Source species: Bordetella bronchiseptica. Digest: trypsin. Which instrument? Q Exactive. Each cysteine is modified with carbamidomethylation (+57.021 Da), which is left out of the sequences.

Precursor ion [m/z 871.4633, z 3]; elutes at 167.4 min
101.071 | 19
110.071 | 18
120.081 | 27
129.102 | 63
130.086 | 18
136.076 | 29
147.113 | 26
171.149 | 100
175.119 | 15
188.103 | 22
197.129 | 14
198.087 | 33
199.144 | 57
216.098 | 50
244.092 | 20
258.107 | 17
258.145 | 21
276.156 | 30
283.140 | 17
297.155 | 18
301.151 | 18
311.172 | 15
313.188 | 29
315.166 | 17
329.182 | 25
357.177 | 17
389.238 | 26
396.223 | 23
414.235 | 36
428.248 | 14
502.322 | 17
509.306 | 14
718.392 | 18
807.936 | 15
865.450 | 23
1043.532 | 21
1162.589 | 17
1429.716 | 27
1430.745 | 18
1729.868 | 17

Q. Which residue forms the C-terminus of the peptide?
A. K, lysine.

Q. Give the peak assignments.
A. 147.113 = y1, 276.156 = y2, 389.238 = y3, 502.322 = y4, 718.392 = y6, 1162.589 = y10, 807.936 = y15²⁺, 1729.868 = y16, 865.450 = y16²⁺, 1043.532 = y20²⁺, 199.144 = b2, 313.188 = b3, 414.235 = b4, 129.102 = y1-H2O, 130.086 = y1-NH3, 258.145 = y2-H2O, 396.223 = b4-H2O, 509.306 = b5-H2O, 171.149 = a2, 188.103 = int(NT-CO), 198.087 = int(NT-H2O), 216.098 = int(NT), 244.092 = int(GDA), 297.155 = int(VNT-H2O), 301.151 = int(DGK), 311.172 = int(NTL-H2O), 315.166 = int(VNT), 329.182 = int(NTL), 357.177 = int(LGDA), 428.248 = int(VNTL), 101.071 = Imm-Q

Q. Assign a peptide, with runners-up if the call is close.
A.
  VVNTLGDAIDGKGPINTTQTDIIEK | 99%